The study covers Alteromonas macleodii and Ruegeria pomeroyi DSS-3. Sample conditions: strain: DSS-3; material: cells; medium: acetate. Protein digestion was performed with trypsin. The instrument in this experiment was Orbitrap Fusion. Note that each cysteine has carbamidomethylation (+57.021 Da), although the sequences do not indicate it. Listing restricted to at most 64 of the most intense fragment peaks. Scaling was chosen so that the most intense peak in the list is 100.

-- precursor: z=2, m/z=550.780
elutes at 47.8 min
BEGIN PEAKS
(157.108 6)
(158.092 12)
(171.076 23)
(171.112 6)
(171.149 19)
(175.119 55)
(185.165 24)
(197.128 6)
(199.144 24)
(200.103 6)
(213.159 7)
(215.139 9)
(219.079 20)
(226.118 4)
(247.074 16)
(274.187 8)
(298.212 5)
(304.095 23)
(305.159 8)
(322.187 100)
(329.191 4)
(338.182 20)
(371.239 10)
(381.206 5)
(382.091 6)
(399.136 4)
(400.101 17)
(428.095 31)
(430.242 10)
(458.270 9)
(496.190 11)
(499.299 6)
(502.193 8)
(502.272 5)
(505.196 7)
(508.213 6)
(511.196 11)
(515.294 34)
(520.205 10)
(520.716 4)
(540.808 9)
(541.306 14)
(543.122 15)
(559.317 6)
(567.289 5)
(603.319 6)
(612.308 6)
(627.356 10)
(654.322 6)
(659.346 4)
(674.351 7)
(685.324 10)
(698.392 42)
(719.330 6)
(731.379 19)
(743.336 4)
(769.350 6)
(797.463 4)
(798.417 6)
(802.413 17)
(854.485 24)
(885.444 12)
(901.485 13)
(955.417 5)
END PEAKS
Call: DMGVAQQPVR
Confidence: 99%
Mods: none
Elemental formula: C45H77N15O15S
Calculated monoisotopic mass: 1099.5444 Da
Explained intensity: 28%
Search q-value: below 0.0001
Source protein: Riboflavin biosynthesis protein RibD (ribD, Q5LSL3)
Organism: Ruegeria pomeroyi
Precursor neutral mass: 1099.545 Da
Order taken from the database: D1-M2
Ions assigned: 157.108 y1-H2O, 158.092 y1-NH3, 175.119 y1, 219.079 a2, 247.074 b2, 274.187 y2, 304.095 b3, 371.239 y3, 499.299 y4, 627.356 y5, 698.392 y6, 797.463 y7, 854.485 y8
Likely interfering peptide: FGEDSYQTR (2+), giving 567.289 y4, 654.322 y5, 769.350 y6, 955.417 y8